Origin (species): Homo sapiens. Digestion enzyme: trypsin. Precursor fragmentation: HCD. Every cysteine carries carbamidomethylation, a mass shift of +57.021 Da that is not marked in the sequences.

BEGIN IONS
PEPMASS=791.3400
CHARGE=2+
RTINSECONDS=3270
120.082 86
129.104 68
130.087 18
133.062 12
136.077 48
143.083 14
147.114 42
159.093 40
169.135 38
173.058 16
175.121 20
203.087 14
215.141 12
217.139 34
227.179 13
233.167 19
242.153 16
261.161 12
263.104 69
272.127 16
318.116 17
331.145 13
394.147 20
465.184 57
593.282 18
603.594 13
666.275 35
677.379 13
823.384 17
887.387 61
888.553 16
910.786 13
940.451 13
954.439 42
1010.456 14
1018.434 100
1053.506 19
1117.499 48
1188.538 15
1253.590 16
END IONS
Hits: {"FDMAVMFM[+15.9949]SETEK": 0.99}
Monoisotopic mass: 1580.6561 Da; Intensity explained: 57%; Backbone bonds with an ion: 7 of 12; Protein's organism: Homo sapiens; Neutral mass: 1580.665 Da; Residues whose order the peaks leave open: F1-D2, F7-M8, S9-E12
Peak labels: Imm-F at 120.082 | y1-H2O at 129.104 | y1-NH3 at 130.087 | y1 at 147.114 | internal MA at 203.087 | b2 at 263.104 | internal DMA at 318.116 | b3 at 394.147 | b4 at 465.184 | y5 at 593.282 | y7-CH4SO at 823.384 | y7 at 887.387 | y8 at 1018.434 | y9-CH4SO at 1053.506 | y9 at 1117.499 | y10 at 1188.538